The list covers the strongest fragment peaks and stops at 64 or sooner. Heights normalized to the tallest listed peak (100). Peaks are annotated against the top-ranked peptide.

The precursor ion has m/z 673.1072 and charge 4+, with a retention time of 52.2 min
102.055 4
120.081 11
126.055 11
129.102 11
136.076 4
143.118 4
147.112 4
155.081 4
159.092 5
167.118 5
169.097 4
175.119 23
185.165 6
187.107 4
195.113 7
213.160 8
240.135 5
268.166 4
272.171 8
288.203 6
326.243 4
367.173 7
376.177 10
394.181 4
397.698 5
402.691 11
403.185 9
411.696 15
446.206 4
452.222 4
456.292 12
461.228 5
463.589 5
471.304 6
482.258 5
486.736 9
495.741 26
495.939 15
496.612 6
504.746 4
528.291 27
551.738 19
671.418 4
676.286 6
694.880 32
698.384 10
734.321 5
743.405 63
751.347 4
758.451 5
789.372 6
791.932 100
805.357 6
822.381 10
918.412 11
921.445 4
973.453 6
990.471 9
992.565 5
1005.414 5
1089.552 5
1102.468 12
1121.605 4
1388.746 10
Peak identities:
y1 +R: 175.12
y2 +P: 272.17
y4 +AK: 471.30
y6 +SL: 671.42
y7 +S: 758.45
y13: 1388.75
y13^2: 694.88
y13^3: 463.59
y14^2 +P: 743.41
y14^3: 495.94
y15^2 +P: 791.93
y15^3: 528.29
b3 +QQH: 394.18
b6 +QTQ: 751.35
b6^2: 376.18
b7 +A: 822.38
b7^2: 411.70
b8 +V: 921.45
b8^2: 461.23
b9^2 +S: 504.75
b6-NH3: 734.32
b6-H2O^2: 367.17
b7-NH3: 805.36
b7-H2O^2: 402.69
b7-NH3^2: 403.19
b8-H2O^2: 452.22
b9-H2O: 990.47
b9-H2O^2: 495.74
b10-H2O: 1089.55
internal PG: 155.08
internal PP-CO: 167.12
internal VS-H2O: 169.10
internal VS: 187.11
internal PP: 195.11
internal PGL: 268.17
imm E: 102.06
imm F: 120.08
Proposed peptide: QQHQTQAVSVPPPGLESFSSLAKPR, confident
PTMs: none
Elemental formula: C118H189N35O37
Theoretical neutral mass: 2688.3984 Da
Mass error: +0.5 ppm
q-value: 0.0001
Protein: Ubiquitin-associated protein 2 (Ubap2, Q91VX2)
Organism: Mus musculus
Residues the ladder does not order: Q1-H3, Q4-Q6, P13-F18, S20-L21, A22-K23

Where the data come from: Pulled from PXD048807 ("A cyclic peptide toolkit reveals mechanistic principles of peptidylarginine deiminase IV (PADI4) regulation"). The sample comes from Mus musculus. Enzyme used for proteolysis: trypsin. MS/MS on Q Exactive, fragmentation by HCD.